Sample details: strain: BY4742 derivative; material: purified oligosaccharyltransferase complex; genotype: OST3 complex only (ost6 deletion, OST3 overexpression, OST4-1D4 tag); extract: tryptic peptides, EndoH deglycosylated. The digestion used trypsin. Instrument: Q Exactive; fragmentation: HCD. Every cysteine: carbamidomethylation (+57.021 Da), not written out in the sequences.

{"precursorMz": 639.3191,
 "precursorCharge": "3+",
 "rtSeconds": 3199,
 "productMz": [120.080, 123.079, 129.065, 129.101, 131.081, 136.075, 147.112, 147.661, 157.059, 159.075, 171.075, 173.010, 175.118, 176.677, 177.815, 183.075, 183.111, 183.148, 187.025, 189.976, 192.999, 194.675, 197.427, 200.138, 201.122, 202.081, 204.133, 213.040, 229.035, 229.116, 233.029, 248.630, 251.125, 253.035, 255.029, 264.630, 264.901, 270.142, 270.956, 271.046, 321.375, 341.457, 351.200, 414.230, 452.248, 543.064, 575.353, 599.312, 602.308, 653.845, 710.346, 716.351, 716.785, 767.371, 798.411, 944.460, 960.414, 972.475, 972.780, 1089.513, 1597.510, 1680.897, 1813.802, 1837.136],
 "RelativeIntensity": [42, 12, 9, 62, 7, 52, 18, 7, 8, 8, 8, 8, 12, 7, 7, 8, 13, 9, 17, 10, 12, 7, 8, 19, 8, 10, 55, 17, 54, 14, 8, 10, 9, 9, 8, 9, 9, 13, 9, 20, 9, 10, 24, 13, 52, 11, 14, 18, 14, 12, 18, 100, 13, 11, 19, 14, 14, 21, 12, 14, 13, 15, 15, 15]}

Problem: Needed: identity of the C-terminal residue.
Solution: K (lysine).

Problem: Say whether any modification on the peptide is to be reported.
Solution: Nope.

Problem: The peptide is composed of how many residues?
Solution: Residues: 18.

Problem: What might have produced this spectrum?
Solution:
- KADVTSNIDSSAQFTFGK [99%]

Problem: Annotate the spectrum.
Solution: F immonium at 120.080, y1-H2O at 129.101, y1 at 147.112, b2-NH3 at 183.111, b2 at 200.138, y2 at 204.133, y3 at 351.200, b4 at 414.230, y4 at 452.248, y5 at 599.312, b6 at 602.308, y6-NH3 at 710.346, b7 at 716.351, y7 at 798.411, b9 at 944.460, y9 at 972.475

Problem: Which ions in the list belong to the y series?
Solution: y1, y2, y3, y4, y5, y7 and y9.

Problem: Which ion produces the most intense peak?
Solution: m/z 716.351 represents b7, namely the first 7 residues (KADVTSN), charge 1+.